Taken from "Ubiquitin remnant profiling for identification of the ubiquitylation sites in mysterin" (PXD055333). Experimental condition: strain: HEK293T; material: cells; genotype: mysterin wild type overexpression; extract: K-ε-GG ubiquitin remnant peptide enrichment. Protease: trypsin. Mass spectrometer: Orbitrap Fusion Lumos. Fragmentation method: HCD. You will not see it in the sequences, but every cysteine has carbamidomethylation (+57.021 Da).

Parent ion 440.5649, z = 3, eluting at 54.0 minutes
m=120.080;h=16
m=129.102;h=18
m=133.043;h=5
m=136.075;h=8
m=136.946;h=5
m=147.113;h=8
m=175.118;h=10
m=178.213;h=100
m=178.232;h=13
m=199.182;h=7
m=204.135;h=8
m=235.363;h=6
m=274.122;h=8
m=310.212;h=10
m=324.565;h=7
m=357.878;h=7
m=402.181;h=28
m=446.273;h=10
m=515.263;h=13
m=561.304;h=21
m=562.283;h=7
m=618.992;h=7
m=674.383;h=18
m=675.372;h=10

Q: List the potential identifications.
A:
1. CLQIMLDK[GG]GK (confidence 99%)

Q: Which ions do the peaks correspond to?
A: y1-H2O at 129.10 | a1 at 133.04 | y1 at 147.11 | y2 at 204.14 | b2 at 274.12 | b3 at 402.18 | y3 at 446.27 | b4 at 515.26 | y4 at 561.30 | y5 at 674.38

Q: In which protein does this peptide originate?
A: E3 SUMO-protein ligase ZNF451 (ZNF451, Q9Y4E5), residues 741 to 750.

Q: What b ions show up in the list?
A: b2, b3 and b4.